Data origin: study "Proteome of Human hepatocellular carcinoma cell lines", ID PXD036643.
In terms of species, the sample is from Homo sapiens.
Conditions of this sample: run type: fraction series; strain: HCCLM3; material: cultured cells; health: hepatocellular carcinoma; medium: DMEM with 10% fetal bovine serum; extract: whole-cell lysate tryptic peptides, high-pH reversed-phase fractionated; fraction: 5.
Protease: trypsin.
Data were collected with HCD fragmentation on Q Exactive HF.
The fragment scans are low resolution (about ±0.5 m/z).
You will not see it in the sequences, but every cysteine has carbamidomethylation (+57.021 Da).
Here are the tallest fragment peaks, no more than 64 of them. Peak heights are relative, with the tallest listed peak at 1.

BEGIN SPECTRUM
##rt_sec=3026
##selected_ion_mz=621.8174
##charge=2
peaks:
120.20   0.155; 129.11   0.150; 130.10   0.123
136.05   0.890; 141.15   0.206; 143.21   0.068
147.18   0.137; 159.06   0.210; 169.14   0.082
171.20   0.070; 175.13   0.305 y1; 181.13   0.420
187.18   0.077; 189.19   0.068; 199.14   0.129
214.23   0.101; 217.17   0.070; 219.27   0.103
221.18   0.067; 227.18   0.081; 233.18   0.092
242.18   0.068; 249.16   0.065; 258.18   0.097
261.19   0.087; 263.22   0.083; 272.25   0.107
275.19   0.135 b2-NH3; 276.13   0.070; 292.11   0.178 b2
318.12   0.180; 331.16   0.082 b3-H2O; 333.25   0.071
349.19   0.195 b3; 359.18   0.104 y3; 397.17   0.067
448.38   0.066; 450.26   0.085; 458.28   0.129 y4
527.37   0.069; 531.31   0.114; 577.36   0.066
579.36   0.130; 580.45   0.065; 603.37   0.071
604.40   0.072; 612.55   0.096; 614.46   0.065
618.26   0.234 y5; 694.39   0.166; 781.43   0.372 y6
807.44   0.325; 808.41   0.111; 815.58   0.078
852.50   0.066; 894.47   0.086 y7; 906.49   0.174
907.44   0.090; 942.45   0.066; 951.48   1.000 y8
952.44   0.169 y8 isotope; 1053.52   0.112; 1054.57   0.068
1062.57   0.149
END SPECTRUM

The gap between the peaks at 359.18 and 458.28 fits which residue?
Difference 99.10, in line with valine (V) (residue mass 99.07).

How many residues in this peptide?
It contains 10 residues.

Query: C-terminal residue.
Arginine, written R.

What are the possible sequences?
YQGLYCVAIR [0.99]

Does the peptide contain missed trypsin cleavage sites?
None.